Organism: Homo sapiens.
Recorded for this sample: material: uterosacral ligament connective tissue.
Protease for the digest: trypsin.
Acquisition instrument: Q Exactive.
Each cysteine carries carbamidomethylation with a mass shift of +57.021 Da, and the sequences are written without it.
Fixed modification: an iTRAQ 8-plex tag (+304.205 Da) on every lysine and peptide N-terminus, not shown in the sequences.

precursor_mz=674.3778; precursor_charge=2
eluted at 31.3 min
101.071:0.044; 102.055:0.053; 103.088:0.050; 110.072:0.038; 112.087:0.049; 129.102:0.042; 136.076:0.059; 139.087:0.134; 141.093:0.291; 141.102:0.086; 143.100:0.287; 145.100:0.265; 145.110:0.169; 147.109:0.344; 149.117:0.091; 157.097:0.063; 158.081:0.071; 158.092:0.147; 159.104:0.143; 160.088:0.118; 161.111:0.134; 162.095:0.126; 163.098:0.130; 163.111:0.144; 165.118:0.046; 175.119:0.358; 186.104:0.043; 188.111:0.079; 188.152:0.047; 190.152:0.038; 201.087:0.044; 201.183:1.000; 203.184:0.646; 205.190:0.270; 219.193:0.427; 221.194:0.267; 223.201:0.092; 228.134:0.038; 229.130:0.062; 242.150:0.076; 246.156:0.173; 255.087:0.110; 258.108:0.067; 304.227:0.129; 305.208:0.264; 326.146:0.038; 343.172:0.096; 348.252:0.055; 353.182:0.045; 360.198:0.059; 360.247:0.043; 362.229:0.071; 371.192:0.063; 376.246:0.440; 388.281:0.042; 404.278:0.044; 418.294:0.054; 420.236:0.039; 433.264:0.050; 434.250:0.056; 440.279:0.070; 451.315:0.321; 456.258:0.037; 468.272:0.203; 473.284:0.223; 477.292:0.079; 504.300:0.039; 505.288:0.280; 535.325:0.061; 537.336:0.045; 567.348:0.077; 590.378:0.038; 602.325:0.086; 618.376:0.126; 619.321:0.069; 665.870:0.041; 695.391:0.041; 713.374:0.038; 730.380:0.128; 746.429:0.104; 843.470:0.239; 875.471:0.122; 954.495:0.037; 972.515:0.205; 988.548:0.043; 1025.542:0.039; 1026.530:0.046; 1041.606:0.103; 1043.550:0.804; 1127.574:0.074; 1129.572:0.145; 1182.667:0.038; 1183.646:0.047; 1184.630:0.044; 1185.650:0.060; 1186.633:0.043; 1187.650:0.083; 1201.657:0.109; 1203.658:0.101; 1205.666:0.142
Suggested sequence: AELQELNAR
Match confidence: very strong, 99%
Modifications: only the fixed ones
Molecular formula: C50[13C]7H98N17[15N]O19
Precursor mass error: -3.7 ppm
Bond coverage: 8 of 8
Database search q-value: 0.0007
From protein: Synemin (SYNM, O15061)
Residues: 13-21
Order not shown by the fragments: none
Fragment assignments:
m/z 376.25: b1
m/z 175.12: y1
m/z 505.29: b2
m/z 843.47: y7
m/z 473.28: y4
m/z 972.52: y8
m/z 246.16: y2
m/z 158.09: y1-NH3
m/z 730.38: y6
m/z 618.38: b3
m/z 875.47: b5
m/z 746.43: b4
m/z 343.17: y3-NH3
m/z 602.33: y5
m/z 477.29: a2
m/z 371.19: internal ELQ
m/z 229.13: y2-NH3
m/z 360.20: y3
m/z 348.25: a1
m/z 102.06: Imm-E
m/z 112.09: Imm-R-NH3
m/z 353.18: internal ELQ-H2O
m/z 101.07: Imm-Q
m/z 988.55: b6
m/z 665.87: prec-NH3^2
m/z 590.38: a3
m/z 456.26: y4-NH3
m/z 954.50: y8-H2O